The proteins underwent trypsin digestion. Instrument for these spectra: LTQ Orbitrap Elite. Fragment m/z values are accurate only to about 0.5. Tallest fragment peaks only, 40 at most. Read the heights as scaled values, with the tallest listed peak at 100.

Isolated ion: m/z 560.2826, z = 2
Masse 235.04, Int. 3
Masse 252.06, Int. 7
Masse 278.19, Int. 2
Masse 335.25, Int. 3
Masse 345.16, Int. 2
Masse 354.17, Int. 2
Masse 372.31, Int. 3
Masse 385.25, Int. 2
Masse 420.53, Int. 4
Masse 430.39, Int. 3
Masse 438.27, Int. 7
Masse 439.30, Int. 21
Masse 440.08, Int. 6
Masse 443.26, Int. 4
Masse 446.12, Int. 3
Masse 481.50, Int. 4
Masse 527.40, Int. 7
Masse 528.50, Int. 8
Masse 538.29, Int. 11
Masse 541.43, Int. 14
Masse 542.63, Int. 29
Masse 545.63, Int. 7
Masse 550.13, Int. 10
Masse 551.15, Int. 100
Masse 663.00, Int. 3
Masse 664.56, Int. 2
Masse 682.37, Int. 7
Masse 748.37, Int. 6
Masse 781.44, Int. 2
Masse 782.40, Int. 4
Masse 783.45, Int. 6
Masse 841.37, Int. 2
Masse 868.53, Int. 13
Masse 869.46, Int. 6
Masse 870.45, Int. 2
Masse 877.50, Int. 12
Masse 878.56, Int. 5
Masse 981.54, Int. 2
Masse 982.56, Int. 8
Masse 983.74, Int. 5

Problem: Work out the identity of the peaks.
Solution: b2-NH3+ (235.04), b2+ (252.06), b5-NH3+ (550.13), prec-H2O++ (551.15), y7+ (781.44), y8+ (868.53), y8+ iso1 (869.46), y9+ (982.56), y9+ iso1 (983.74)

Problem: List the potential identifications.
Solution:
* HNSVEDSVTK[Label:2H(4)] [99%]